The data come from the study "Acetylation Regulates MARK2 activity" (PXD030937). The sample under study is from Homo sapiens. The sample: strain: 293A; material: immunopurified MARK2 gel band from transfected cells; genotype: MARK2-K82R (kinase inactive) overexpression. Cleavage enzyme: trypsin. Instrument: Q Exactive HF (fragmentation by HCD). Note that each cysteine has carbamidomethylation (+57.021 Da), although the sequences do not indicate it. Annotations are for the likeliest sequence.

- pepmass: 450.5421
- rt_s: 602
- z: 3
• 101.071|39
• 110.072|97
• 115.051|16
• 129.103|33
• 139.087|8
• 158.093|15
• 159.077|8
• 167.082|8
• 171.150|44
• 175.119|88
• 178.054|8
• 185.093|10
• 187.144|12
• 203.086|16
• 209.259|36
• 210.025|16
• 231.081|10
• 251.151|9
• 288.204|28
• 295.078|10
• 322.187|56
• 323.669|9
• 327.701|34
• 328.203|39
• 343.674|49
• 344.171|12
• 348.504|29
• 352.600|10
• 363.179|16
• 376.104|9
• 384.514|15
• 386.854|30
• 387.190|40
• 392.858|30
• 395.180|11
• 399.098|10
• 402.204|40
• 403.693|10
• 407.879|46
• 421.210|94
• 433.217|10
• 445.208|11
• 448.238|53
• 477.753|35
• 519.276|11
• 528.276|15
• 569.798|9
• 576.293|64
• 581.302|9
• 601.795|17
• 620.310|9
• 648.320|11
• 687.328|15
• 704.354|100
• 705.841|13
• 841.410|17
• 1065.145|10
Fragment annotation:
| m/z | ion |
|---|---|
| 175.119 | y1 |
| 288.204 | y2 |
| 448.238 | y3 |
| 576.293 | y4 |
| 704.354 | y5 |
| 841.410 | y6 |
| 421.210 | y6++ |
| 477.753 | y7++ |
| 528.276 | y8++ |
| 601.795 | y9++ |
| 295.078 | b2 |
| 158.093 | y1-NH3 |
| 687.328 | y5-NH3 |
| 344.171 | y5-NH3++ |
| 519.276 | y8-H2O++ |
| 569.798 | y9-CH4SO++ |
| 231.081 | b2-CH4SO |
| 251.151 | internal LH |
| 101.071 | imm(Q) |
| 110.072 | imm(H) |
Possible identities: {"M(+15.99)M(+15.99)TLHQQCIR": "99%"}
Modified residues: oxidation on M1 and oxidation on M2 | Formula: C53H92N18O17S3 | Explained intensity: 49% | Bond coverage: 9 of 9 | Source protein: Elongin-A (ELOA, Q14241) | Neutral mass: 1348.604 Da